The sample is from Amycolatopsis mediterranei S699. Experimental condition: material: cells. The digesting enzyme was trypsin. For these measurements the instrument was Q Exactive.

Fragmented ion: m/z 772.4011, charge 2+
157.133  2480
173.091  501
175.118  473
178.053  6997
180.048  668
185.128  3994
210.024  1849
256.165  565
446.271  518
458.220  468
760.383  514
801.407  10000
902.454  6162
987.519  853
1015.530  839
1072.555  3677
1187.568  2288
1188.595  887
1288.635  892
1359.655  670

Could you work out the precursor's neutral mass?
1542.788 Da. Working: subtract the proton mass 1.00728 from the m/z, then multiply by 2.

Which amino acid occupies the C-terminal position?
Arginine (R)

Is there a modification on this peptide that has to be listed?
Nope.

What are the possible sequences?
ALATDGLTPEEAVTR 99%

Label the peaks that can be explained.
* 157.133 = a2
* 173.091 = internal AT
* 175.118 = y1
* 185.128 = b2
* 256.165 = b3
* 446.271 = y4
* 801.407 = y7
* 902.454 = y8
* 1015.530 = y9
* 1072.555 = y10
* 1288.635 = y12